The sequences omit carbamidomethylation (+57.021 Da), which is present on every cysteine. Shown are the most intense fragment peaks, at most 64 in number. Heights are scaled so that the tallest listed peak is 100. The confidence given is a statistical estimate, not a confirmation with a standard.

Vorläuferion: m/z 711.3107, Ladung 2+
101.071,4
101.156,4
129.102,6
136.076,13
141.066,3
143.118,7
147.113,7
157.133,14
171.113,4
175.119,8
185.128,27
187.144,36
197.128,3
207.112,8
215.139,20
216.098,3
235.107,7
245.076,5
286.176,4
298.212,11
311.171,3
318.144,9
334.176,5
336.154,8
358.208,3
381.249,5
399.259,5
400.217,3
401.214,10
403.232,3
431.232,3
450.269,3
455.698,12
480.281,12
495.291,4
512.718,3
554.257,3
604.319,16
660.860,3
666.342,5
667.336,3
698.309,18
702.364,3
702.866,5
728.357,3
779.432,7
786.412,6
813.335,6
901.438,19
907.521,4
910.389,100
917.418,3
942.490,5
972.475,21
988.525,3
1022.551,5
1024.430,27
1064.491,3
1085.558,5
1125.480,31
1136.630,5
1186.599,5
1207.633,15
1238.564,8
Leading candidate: DNQFLEDSDPNK - 90%
Chemical formula: C59H88N16O25 | Calculated monoisotopic mass: 1420.6107 Da | Error: -2.7 ppm | Explained intensity: 4% | Cleavages seen: 4 of 11 | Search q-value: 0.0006 | Protein match: DNA-directed RNA polymerase subunit beta' (rpoC, A0A139L2T7) | Precursor neutral mass: 1420.607 Da | Residues the ladder does not order: D1-Q3, L5-D9, P10-N11
Fragment assignments: y1 at 147.11, y1-H2O at 129.10, immonium Q at 101.07, y8 at 917.42, y9 at 1064.49, y3 at 358.21
Probable second peptide in the scan: ALLTNPDGSYTDR (2+), giving y1 at 175.12, b2 at 185.13, b3 at 298.21, b4 at 399.26, y4 at 554.26, y6 at 698.31, y7 at 813.34, y8 at 910.39, y9 at 1024.43, y10 at 1125.48, y11 at 1238.56

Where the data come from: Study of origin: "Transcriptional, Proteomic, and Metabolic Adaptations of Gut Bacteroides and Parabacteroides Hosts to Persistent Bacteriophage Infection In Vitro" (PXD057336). The study asks how gut Bacteroides and Parabacteroides hosts adapt to persistent phage infection (crAss-like and other phages), allowing phage and host to coexist. Four phage-host pairs were serially co-cultured with phage, or without phage as controls, for 5 days in FAB medium, with 4 biological replicates each. Cell pellets and culture supernatants were collected at mid-log phase on day 5 for proteomics. Digestion was done with trypsin. The peptide ions were fragmented by HCD; the mass spectrometer was Orbitrap Exploris 480.